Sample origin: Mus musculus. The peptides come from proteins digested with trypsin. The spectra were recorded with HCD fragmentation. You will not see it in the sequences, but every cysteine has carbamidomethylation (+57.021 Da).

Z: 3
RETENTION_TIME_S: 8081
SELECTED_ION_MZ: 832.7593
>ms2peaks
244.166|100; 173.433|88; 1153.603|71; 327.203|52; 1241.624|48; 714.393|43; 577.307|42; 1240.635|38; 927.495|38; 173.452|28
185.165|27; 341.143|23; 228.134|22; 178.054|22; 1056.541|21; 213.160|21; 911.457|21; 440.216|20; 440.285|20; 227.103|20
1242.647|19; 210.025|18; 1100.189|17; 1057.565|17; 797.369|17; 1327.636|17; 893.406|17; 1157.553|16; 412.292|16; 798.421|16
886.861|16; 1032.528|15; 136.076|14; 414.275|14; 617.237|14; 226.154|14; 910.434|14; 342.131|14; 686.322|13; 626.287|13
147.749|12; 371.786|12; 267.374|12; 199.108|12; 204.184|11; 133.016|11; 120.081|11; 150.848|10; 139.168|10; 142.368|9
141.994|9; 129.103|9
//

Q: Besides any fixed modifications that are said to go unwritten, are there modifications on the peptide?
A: Yes, the peptide has deamidation on N6.

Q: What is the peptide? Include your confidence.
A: VLNLSN[+0.9840]GVEETVSPENVWNGIPK
Est. probability: 85%

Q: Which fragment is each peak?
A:
244.166  y2
1153.603  y10
327.203  b3
714.393  y6
577.307  y10^2
1240.635  y11
927.495  b9
185.165  a2
228.134  internal-LN
1056.541  b10
213.160  b2
440.216  internal-PENV
440.285  b4
227.103  internal-PE
1157.553  b11
412.292  a4
798.421  b8
414.275  y4
226.154  y2-H2O
910.434  b9-NH3
199.108  internal-PE-CO
129.103  y1-H2O

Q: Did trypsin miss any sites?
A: No.

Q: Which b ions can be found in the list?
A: b2, b3, b4, b8, b9, b10 and b11.

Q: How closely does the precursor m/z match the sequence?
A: Compared with the calculated m/z (832.7587), the error amounts to +0.7 ppm.

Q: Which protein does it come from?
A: Tudor domain-containing protein 6 (Tdrd6, P61407), residues 2059 to 2081.